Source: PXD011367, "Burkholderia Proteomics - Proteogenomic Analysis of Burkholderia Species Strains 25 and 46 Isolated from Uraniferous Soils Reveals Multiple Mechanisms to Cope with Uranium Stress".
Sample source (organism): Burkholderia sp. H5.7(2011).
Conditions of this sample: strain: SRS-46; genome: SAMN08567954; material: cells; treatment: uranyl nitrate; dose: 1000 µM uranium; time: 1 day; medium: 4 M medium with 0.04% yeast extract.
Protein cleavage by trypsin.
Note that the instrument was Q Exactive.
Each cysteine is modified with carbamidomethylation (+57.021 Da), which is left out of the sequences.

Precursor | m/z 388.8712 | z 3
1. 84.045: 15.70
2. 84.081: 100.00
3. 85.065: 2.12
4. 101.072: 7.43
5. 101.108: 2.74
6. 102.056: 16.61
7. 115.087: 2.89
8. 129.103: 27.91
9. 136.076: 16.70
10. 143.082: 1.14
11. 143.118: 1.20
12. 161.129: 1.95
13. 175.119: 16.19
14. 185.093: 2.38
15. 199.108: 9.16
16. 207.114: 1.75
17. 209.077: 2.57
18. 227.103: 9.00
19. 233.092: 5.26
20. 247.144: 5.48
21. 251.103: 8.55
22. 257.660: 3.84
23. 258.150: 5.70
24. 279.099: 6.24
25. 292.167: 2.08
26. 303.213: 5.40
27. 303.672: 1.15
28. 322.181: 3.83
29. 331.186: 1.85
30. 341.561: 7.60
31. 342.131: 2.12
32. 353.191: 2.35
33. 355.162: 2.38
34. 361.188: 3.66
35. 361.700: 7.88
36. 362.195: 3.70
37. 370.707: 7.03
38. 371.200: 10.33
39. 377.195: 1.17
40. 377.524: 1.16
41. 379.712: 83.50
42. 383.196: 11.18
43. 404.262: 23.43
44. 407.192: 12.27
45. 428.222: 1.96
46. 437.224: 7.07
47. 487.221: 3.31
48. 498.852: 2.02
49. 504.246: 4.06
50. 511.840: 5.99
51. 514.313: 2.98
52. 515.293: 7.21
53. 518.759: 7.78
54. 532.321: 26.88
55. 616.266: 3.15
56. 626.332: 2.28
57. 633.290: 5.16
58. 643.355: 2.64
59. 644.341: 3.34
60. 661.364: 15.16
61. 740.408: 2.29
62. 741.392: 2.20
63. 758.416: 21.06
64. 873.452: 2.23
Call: KYDPEQTKR - 99%
PTMs: none
Explained intensity: 84%
Bond coverage: 8 of 8
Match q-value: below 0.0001
Measured neutral mass: 1163.592 Da
Fragment assignments:
175.119  y1
303.213  y2
404.262  y3
532.321  y4
661.364  y5
331.186  y5^2+
758.416  y6
379.712  y6^2+
873.452  y7
437.224  y7^2+
518.759  y8^2+
292.167  b2
407.192  b3
504.246  b4
633.290  b5
514.313  y4-H2O
515.293  y4-NH3
257.660  y4-H2O^2+
258.150  y4-NH3^2+
643.355  y5-H2O
644.341  y5-NH3
322.181  y5-H2O^2+
740.408  y6-H2O
741.392  y6-NH3
370.707  y6-H2O^2+
371.200  y6-NH3^2+
428.222  y7-H2O^2+
487.221  b4-NH3
616.266  b5-NH3
101.108  a1
383.196  parent-NH3^3+
199.108  internal-PE-CO
227.103  internal-PE
251.103  internal-YD-CO
279.099  internal-YD
342.131  internal-DPE
355.162  internal-PEQ
84.045  E-H2O immonium
84.081  K-NH3 immonium
101.072  Q immonium
102.056  E immonium
136.076  Y immonium